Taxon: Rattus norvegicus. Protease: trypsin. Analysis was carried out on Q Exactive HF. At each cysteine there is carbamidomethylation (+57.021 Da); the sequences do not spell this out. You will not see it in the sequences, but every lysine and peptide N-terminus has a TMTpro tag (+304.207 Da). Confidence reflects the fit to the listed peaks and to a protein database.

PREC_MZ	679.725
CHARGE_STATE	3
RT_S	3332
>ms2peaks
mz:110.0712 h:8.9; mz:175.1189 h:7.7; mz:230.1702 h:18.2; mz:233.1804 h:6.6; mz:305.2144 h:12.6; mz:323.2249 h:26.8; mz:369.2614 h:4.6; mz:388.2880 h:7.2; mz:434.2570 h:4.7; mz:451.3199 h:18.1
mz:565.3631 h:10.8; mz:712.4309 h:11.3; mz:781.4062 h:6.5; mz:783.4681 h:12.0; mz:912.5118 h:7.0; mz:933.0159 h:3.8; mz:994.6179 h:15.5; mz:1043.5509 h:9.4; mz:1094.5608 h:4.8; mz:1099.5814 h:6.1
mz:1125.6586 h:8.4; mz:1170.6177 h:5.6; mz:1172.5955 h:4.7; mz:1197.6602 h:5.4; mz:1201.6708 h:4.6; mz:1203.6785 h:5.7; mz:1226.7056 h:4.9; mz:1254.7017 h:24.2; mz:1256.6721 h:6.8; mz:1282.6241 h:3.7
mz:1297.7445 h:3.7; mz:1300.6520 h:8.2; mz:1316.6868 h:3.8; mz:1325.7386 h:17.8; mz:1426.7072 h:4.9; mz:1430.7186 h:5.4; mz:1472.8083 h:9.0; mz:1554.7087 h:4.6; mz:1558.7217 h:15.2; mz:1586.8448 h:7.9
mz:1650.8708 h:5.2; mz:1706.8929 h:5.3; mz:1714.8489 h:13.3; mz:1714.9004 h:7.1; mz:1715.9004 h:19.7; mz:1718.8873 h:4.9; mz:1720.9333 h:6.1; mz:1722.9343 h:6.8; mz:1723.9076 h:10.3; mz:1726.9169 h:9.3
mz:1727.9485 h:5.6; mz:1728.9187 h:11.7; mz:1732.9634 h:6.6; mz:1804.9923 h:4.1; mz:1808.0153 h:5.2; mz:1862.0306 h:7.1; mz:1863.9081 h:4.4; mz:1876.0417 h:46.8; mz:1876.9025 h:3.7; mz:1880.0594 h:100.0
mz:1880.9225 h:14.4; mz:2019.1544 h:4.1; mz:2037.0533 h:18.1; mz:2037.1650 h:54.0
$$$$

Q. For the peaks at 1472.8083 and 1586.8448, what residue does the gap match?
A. Delta = 114.0365; match: asparagine (N) (residue mass 114.0429).

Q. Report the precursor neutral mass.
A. Neutral mass = 3 × (m/z − 1.00728) = 2036.153 Da.

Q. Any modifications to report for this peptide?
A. Modifications to report: none.

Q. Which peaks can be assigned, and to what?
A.
305.21  intact tag
369.26  b1++
451.32  y1
565.36  y2
712.43  y3
783.47  y4
912.51  y5
994.62  b3
1043.55  y6
1125.66  b4
1172.60  y7
1226.71  a5
1254.70  b5
1297.74  a6
1300.65  y8
1325.74  b6
1472.81  b7
1586.84  b8
2037.17  p

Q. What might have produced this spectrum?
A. {"KQEMEAFNK": 0.99}

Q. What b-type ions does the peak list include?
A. b1, b3, b4, b5, b6, b7 and b8.

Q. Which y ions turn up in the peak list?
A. y1, y2, y3, y4, y5, y6, y7 and y8.

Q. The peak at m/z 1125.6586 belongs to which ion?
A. m/z 1125.6586 is b4: the first 4 residues (KQEM), charge 1+.